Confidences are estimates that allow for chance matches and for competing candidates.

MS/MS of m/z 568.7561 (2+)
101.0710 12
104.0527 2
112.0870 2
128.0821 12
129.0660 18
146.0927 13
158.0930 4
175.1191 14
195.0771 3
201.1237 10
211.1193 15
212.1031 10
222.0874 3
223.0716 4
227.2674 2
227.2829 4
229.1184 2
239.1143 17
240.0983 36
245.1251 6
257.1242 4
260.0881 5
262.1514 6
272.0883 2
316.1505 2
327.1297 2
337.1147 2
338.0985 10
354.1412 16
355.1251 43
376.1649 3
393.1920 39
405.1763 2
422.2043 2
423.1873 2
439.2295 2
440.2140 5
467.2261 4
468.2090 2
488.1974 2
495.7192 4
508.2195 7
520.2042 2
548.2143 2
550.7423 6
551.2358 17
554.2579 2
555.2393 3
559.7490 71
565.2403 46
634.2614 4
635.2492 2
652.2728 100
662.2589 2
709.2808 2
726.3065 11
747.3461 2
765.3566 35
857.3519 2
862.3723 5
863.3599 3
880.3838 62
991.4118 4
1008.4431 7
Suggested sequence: QQDLSGDMSR
Probability: 0.99
Modifications: none
Elemental formula: C43H73N15O19S
Precursor mass error: +4.3 ppm
Cleavages seen: 9 of 9
Neutral mass: 1135.498 Da
Order taken from the database: none
Assignments: 175.1191 (y1), 262.1514 (y2), 393.1920 (y3), 508.2195 (y4), 565.2403 (y5), 652.2728 (y6), 765.3566 (y7), 880.3838 (y8), 1008.4431 (y9), 257.1242 (b2), 158.0930 (y1-NH3), 245.1251 (y2-NH3), 376.1649 (y3-NH3), 548.2143 (y5-NH3), 634.2614 (y6-H2O), 635.2492 (y6-NH3), 747.3461 (y7-H2O), 862.3723 (y8-H2O), 863.3599 (y8-NH3), 991.4118 (y9-NH3), 495.7192 (y9-H2O^2), 239.1143 (b2-H2O), 240.0983 (b2-NH3), 354.1412 (b3-H2O), 355.1251 (b3-NH3), 467.2261 (b4-H2O), 468.2090 (b4-NH3), 554.2579 (b5-H2O), 555.2393 (b5-NH3), 726.3065 (b7-H2O), 857.3519 (b8-H2O), 101.0710 (a1), 559.7490 (parent-H2O^2), 201.1237 (int(LS)), 229.1184 (int(DL)), 260.0881 (int(SGD)), 316.1505 (int(DLS)), 104.0527 (Imm-M), 112.0870 (Imm-R-NH3)

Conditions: Peptides were produced with trypsin as the protease. Fragmentation mode: HCD.